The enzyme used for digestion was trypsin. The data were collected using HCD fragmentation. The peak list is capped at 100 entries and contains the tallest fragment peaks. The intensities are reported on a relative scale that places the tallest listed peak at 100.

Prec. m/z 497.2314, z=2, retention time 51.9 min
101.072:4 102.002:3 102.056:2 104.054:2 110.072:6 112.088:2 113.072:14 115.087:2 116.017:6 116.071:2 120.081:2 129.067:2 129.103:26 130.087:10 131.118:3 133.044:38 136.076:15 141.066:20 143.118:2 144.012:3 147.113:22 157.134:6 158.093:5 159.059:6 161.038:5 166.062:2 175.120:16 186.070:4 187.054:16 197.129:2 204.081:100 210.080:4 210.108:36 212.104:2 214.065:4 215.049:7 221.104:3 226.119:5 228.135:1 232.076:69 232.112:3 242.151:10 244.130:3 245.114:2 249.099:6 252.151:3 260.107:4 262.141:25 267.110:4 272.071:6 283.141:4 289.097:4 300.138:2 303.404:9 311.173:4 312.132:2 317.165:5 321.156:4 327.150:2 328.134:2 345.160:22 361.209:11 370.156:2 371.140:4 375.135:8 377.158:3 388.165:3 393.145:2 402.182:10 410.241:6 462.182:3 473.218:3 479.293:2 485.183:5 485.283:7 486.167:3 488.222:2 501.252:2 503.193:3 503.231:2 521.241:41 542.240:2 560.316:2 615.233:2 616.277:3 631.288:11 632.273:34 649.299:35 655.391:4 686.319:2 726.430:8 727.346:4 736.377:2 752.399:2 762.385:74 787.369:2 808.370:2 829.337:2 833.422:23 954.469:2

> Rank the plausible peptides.
C[Carbamidomethyl]AIQC[Carbamidomethyl]VDK (almost certain, 99%)

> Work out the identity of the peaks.
immonium Q	101.072
y1-H2O	129.103
y1-NH3	130.087
a1	133.044
y1	147.113
a2	204.081
b2-H2O	214.065
b2	232.076
int(C[Carbamidomethyl]V-CO)	232.112
int(IQ)	242.151
y2-H2O	244.130
y2-NH3	245.114
int(C[Carbamidomethyl]V)	260.107
y2	262.141
int(QC[Carbamidomethyl])	289.097
a3	317.165
b3-H2O	327.150
b3	345.160
y3	361.209
int(C[Carbamidomethyl]VD)	375.135
int(QC[Carbamidomethyl]V)	388.165
int(IQC[Carbamidomethyl])	402.182
b4	473.218
precursor-H2O++	488.222
int(IQC[Carbamidomethyl]V)	501.252
int(QC[Carbamidomethyl]VD)	503.193
y4-H2O	503.231
y4	521.241
y5-H2O	631.288
y5-NH3	632.273
y5	649.299
y6	762.385
b7-H2O	829.337
y7	833.422

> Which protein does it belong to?
GEO08987p1 (Dmel\CG5323, Q7JVK8), residues 113 to 120.